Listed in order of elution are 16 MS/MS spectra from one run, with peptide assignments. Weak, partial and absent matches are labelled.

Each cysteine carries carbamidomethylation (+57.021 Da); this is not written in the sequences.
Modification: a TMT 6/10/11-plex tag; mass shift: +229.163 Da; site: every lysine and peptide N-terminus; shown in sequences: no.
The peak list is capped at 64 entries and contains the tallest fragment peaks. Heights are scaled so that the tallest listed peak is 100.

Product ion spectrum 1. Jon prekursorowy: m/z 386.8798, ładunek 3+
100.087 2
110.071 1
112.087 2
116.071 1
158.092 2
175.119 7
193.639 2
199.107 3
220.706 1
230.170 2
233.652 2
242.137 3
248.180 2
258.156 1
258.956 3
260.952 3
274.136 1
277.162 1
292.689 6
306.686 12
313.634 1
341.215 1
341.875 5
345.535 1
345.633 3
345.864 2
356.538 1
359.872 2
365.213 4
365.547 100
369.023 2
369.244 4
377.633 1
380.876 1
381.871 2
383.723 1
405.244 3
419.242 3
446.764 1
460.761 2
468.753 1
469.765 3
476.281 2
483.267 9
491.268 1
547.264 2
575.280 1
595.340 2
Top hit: RPEPGAM(ox)R
Conf.: almost certain
Interpreted peaks: 365.55: prec-CH4SO^3+; 306.69: b3^2+; 483.27: y5-CH4SO; 175.12: y1; 419.24: b6^2+; 242.14: y5-CH4SO^2+; 595.34: b3-NH3; 193.64: b1^2+; 112.09: imm(R-NH3); 158.09: y1-NH3; 547.26: y5; 230.17: intact tag; 233.65: b2-NH3^2+; 380.88: prec-H2O^3+; 274.14: y5^2+; 383.72: b5^2+; 258.16: y2-CH4SO

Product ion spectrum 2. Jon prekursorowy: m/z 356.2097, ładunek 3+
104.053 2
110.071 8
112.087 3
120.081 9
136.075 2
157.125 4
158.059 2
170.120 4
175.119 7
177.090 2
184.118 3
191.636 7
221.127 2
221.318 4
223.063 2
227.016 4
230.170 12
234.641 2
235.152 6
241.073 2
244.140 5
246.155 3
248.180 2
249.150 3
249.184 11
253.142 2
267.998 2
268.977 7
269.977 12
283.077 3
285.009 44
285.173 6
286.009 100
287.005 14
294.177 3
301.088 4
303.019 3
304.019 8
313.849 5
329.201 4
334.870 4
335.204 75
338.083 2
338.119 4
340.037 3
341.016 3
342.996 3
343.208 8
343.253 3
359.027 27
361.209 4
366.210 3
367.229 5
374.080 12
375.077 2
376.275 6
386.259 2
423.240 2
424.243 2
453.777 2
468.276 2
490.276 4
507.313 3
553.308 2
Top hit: HGRSGPAR
Conf.: more likely than not
Interpreted peaks: 230.17: intact tag; 110.07: imm(H); 343.21: y3; 175.12: y1; 367.23: b1; 246.16: y2; 112.09: imm(R-NH3); 184.12: b1^2+

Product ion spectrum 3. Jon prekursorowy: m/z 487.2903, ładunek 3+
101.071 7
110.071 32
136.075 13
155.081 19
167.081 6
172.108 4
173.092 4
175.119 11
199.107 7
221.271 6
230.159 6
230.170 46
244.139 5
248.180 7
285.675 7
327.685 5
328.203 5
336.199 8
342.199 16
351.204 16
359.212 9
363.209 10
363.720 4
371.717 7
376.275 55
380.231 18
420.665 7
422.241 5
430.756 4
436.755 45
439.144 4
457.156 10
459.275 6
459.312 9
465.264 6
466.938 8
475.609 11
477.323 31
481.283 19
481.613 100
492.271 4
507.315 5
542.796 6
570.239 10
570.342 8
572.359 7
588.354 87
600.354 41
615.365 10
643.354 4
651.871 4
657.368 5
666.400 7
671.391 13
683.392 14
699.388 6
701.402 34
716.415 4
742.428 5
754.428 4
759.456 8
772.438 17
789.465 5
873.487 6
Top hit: not identified

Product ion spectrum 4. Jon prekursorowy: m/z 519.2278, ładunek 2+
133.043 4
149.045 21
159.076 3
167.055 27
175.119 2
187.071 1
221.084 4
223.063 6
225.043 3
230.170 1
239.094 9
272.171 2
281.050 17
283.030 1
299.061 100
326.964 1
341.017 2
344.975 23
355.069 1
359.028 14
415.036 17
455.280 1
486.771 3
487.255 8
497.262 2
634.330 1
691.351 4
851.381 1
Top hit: unassigned

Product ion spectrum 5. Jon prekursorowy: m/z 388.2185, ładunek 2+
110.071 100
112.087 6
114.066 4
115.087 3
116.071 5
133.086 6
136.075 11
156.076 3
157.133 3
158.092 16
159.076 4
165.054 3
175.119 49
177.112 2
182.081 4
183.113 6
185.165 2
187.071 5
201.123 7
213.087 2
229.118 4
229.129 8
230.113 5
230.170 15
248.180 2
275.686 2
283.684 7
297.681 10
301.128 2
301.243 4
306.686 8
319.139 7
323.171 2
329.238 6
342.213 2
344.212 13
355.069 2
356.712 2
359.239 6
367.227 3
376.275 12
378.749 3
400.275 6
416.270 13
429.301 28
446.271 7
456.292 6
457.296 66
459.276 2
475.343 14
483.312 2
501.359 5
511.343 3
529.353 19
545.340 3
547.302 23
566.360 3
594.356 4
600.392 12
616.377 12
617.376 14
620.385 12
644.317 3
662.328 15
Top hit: unknown

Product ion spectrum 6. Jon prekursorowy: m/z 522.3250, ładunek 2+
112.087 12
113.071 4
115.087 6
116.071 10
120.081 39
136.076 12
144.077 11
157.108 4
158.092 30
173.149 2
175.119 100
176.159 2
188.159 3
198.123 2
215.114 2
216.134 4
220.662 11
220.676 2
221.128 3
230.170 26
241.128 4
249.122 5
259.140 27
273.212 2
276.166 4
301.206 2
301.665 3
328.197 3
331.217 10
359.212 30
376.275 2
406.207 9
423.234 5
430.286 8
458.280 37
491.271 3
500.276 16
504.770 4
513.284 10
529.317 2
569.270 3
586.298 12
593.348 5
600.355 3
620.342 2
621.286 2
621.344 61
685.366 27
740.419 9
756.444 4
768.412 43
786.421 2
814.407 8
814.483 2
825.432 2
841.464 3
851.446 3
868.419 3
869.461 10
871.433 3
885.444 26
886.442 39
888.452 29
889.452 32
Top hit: AVEAVGLR
Conf.: about even
Interpreted peaks: 175.12: y1; 158.09: y1-NH3; 230.17: intact tag; 112.09: imm(R-NH3); 157.11: y1-H2O; 756.44: b6; 328.20: y3-NH3; 600.36: b4; 301.21: b1; 529.32: b3; 273.21: a1

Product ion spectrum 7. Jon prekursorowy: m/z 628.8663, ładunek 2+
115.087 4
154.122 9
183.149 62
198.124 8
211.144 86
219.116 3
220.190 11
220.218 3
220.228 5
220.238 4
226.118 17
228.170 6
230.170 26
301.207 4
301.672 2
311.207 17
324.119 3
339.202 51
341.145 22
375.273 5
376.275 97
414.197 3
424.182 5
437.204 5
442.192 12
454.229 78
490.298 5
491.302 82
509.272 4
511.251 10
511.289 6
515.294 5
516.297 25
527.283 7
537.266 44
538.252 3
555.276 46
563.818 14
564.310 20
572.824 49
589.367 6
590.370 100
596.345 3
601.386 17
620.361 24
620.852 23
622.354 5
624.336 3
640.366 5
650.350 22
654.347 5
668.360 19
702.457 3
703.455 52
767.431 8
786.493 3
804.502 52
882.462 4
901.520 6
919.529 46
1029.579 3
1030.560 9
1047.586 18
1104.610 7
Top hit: unassigned

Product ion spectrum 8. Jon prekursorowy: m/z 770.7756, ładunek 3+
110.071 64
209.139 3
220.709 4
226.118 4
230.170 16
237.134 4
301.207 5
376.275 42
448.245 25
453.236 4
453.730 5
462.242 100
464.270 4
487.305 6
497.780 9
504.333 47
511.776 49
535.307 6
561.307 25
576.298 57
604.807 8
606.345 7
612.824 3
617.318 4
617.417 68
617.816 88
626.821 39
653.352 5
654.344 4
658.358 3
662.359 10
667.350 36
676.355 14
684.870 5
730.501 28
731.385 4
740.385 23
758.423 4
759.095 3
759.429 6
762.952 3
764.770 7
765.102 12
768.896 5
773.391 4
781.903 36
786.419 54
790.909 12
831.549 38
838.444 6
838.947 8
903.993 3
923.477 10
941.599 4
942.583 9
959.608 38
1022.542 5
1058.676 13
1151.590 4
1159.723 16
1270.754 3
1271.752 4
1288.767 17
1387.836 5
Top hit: TTEPQHVETVQTILQK
Conf.: almost certain
Interpreted peaks: 462.24: b6^2+; 617.82: b9-H2O^2+; 617.42: y3; 110.07: imm(H); 576.30: b8^2+; 786.42: b5; 511.78: b7^2+; 504.33: y2; 376.28: y1; 626.82: b9^2+; 831.55: y5; 959.61: y6; 781.90: b12-H2O^2+; 667.35: b10-H2O^2+; 730.50: y4; 561.31: b3; 740.39: b11^2+; 1288.77: y9; 230.17: intact tag; 1159.72: y8; 676.36: b10^2+; 1058.68: y7; 765.10: prec-NH3^3+; 790.91: b12^2+; 923.48: b6; 942.58: y6-NH3; 838.95: b13-H2O^2+ 13C; 764.77: prec-H2O^3+; 838.44: b13-H2O^2+; 487.31: y2-NH3; 1022.54: b7; 1387.84: y10; 453.73: b6-NH3^2+; 237.13: internal HV; 758.42: a5; 453.24: b6-H2O^2+; 226.12: internal PQ; 941.60: y6-H2O; 1151.59: b8; 731.39: b11-H2O^2+; 1271.75: y9-H2O 13C; 209.14: internal HV-CO; 1270.75: y9-H2O; 658.36: b4; 762.95: y11^2+; 903.99: b14^2+

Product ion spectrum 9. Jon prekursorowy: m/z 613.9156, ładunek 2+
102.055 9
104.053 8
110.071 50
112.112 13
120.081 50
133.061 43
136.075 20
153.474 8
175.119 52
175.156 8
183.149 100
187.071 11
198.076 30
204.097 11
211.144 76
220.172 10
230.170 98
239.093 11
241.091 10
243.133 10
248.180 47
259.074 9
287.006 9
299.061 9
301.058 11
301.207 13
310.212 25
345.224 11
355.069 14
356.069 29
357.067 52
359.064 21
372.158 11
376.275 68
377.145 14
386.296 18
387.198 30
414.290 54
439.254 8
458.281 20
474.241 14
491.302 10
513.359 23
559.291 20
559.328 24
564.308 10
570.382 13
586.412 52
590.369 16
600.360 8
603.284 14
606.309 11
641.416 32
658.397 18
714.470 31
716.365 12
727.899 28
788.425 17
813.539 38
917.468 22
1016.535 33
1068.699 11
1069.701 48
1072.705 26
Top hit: none found

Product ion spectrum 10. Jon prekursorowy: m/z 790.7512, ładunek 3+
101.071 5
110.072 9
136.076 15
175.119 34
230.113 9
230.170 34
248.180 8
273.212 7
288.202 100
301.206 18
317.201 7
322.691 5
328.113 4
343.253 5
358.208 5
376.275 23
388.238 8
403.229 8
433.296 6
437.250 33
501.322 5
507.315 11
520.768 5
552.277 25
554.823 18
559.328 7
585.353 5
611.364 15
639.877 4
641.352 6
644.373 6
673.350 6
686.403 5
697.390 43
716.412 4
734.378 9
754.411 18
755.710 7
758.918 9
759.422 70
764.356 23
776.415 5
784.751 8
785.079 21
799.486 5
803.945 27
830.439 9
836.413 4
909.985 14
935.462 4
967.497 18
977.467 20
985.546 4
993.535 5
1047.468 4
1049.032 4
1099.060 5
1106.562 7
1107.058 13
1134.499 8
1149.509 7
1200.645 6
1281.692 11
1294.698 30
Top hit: not identified
Seems to contain ions of: NAGLTIGETGGIQVDAHMK/3 at m/z 790.77, with 376.28: y1; 507.32: y2; 585.35: b4; 644.37: y3; 686.40: b5; 799.49: b6; 830.44: y5; 985.55: b8; 1200.65: b11

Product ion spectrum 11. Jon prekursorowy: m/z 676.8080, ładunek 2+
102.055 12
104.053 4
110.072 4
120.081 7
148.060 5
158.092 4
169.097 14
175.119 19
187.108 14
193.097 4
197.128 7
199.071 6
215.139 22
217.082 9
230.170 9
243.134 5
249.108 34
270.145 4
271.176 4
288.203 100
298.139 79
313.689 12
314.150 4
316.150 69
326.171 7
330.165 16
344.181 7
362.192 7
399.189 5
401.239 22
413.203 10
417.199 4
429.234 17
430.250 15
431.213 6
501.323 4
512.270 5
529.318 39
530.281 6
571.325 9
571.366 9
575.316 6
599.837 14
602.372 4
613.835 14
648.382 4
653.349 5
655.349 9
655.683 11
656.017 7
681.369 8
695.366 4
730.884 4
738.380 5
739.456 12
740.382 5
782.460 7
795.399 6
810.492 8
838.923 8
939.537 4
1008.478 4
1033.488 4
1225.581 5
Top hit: FFESM(ox)QSMT
Conf.: about even
Could also be: FFESMQSM(ox)T, less likely
Interpreted peaks under the best match: 102.06: y1-H2O; 230.17: intact tag; 120.08: imm(F); 653.35: b3; 740.38: b4; 104.05: imm(M)

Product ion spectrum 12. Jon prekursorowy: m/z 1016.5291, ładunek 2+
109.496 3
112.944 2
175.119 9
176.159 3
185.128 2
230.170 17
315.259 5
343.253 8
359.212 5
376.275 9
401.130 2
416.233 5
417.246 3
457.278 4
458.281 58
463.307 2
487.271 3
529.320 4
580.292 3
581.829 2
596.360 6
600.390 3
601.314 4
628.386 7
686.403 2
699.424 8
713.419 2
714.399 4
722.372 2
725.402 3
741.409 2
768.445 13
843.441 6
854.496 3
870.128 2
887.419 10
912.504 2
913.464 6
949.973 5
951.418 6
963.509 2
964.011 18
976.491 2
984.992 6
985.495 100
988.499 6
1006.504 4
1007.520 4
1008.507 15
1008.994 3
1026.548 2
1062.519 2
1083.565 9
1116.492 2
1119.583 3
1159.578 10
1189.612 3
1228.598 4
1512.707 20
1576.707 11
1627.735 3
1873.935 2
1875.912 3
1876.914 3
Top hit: EQNIEYLGMEGYK
Conf.: almost certain
Interpreted peaks: 230.17: intact tag; 1159.58: b8-NH3; 376.28: y1; 596.36: y3; 843.44: b5; 988.50: b6-H2O; 913.46: y6; 359.21: b1; 1007.52: prec-H2O^2+; 601.31: b3; 714.40: b4; 1006.50: b6; 1189.61: y8; 487.27: b2; 1119.58: b7; 725.40: y4; 1026.55: y7; 686.40: a4
Probable second peptide in the scan: IDPWLNDGM(ox)NSEIER/2 at m/z 1017.49, with 175.12: y1; 417.25: y3; 458.28: b2; 741.41: b4; 854.50: b5; 951.42: y8; 1083.57: b7; 1576.71: y13

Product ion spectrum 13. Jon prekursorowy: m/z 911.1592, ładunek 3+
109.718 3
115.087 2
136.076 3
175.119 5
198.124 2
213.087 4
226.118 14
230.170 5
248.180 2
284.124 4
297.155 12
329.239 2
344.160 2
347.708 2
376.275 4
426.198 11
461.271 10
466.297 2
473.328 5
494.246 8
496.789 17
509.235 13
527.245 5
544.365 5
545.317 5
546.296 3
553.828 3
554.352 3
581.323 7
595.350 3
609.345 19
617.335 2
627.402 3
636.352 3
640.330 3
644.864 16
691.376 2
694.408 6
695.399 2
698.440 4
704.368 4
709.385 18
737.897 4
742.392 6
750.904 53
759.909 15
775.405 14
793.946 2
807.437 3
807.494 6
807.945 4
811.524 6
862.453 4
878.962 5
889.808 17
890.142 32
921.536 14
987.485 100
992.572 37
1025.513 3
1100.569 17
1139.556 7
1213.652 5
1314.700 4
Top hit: VHDLLNAPQAETLIPDASASAAAAR
Conf.: almost certain
Interpreted peaks: 987.49: y11; 750.90: b12-H2O^2+; 992.57: b7; 609.35: b9^2+; 709.39: b11^2+; 496.79: b7^2+; 1100.57: y12; 644.86: b10^2+; 759.91: b12^2+; 775.41: y9; 921.54: b6; 226.12: internal PQ; 297.16: internal APQ; 426.20: internal PQAE; 461.27: b6^2+; 494.25: y11^2+; 581.32: b3; 807.49: b5; 694.41: b4; 1213.65: y13; 527.25: internal PQAET; 230.17: intact tag; 545.32: b8^2+; 175.12: y1; 1314.70: y14; 213.09: internal PD; 284.12: internal PDA; 704.37: y8; 546.30: y6; 636.35: b10-NH3^2+; 640.33: internal PQAETL; 347.71: b4^2+; 198.12: internal PQ-CO; 617.34: y7; 329.24: b1; 466.30: b2

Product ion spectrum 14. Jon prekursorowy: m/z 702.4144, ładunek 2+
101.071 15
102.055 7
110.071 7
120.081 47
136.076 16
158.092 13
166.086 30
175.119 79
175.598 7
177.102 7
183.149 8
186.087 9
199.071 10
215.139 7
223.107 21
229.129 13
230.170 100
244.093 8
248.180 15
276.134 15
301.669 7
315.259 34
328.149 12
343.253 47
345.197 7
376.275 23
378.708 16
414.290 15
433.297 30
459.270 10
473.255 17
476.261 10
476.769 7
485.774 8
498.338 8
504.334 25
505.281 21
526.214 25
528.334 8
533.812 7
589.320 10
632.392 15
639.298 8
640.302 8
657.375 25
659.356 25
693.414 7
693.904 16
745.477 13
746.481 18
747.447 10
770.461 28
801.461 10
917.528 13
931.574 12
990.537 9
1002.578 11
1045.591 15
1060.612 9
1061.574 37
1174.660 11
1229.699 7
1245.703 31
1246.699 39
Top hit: IANEIFQLAR
Conf.: almost certain
Interpreted peaks: 230.17: intact tag; 175.12: y1; 120.08: imm(F); 343.25: b1; 1061.57: y9; 315.26: a1; 770.46: b5; 657.38: b4; 693.90: prec-NH3^2+; 414.29: b2; 101.07: imm(Q); 1045.59: b7; 229.13: y2-NH3; 917.53: b6; 158.09: y1-NH3; 747.45: y6; 990.54: y8; 528.33: b3; 102.06: imm(E); 1229.70: b9; 693.41: prec-H2O^2+

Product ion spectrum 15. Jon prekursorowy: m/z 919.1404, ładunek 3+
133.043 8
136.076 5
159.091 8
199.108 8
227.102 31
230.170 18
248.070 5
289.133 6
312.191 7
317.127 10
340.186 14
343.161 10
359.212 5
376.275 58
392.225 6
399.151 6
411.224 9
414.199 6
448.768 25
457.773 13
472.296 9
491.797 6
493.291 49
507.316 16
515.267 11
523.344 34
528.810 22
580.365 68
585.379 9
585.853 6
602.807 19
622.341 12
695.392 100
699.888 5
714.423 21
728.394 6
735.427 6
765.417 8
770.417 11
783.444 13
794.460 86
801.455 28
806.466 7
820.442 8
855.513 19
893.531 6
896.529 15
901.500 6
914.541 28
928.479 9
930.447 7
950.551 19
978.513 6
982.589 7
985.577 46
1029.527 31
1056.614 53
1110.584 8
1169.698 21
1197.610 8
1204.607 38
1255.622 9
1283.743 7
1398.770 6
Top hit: EILESIAALNDCSCGVVDGFK
Conf.: almost certain
Interpreted peaks: 695.39: y4; 794.46: y5; 580.37: y3; 376.28: y1; 1056.61: b8; 985.58: b7; 523.34: y2; 801.46: b5; 914.54: b6; 1169.70: b9; 714.42: b4; 950.55: y7; 230.17: intact tag; 896.53: b6-H2O; 783.44: b5-H2O; 317.13: internal CGV; 343.16: internal LND; 472.30: b2; 585.38: b3; 133.04: imm(C(cam)); 1197.61: y9; 1110.58: y8; 1283.74: b10; 893.53: y6; 1398.77: b11; 414.20: internal ALND; 248.07: internal CS; 359.21: b1

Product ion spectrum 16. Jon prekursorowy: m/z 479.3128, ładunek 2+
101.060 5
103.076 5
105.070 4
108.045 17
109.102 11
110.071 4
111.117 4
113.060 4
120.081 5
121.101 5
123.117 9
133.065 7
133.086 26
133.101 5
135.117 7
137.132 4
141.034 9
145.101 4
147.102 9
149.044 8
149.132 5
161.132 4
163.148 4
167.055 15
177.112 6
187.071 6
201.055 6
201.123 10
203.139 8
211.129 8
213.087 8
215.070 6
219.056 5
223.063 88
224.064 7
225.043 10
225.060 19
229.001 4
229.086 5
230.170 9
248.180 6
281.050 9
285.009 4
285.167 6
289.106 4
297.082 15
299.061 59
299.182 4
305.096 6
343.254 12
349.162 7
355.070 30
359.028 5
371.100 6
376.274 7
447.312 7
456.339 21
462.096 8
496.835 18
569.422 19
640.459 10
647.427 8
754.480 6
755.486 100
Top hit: LILADIA
Conf.: about even
Interpreted peaks: 755.49: b5; 456.34: b2; 569.42: b3; 343.25: b1; 640.46: b4; 230.17: intact tag; 203.14: y2

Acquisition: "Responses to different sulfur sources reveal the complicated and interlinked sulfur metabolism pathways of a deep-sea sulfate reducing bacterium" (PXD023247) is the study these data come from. The sample analysed here came from Oceanidesulfovibrio marinus. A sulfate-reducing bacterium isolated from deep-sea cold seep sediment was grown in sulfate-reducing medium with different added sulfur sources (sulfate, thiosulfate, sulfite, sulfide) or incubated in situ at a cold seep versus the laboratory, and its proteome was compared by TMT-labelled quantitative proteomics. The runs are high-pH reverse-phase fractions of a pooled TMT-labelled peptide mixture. The digest was prepared with trypsin. The instrument was Q Exactive Plus, and the fragmentation method was HCD.